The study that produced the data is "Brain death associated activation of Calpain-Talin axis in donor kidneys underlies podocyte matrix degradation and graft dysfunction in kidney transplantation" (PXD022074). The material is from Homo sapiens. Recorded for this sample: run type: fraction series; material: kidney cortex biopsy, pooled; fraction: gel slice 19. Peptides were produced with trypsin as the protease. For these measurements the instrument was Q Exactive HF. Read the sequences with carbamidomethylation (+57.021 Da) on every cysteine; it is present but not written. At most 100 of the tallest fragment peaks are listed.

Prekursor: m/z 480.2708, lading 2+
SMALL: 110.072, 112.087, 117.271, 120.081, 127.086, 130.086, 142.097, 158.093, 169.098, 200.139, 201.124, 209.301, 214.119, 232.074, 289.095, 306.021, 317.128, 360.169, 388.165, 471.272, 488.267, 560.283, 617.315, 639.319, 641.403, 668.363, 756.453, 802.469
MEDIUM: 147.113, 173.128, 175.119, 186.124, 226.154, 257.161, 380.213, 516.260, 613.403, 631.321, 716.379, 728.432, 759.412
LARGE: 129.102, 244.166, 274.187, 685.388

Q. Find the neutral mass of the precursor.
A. Multiplying (m/z − 1.00728) by 2 gives a neutral mass of 958.527 Da.

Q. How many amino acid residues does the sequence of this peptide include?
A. It has 9 residues.

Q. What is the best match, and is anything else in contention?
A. SLKACGVPK
How sure: 0.99
Other possibilities: nothing close

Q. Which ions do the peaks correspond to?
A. [(129.10, "y1-H2O"), (130.09, "y1-NH3"), (147.11, "y1"), (173.13, "a2"), (201.12, "b2"), (226.15, "y2-H2O"), (244.17, "y2"), (289.10, "internal ACG"), (317.13, "internal CGV"), (360.17, "internal KAC"), (380.21, "y7++"), (388.17, "internal ACGV"), (471.27, "precursor-H2O++"), (560.28, "b5"), (617.32, "b6"), (631.32, "y6"), (716.38, "b7"), (759.41, "y7")]

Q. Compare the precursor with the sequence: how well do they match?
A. theoretical_mz=480.2708; error=+0.1 ppm.

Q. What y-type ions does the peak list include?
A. y1, y2, y6 and y7.

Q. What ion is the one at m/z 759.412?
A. The annotation at m/z 759.412 is y7, which stands for the last 7 residues (KACGVPK), charge 1+.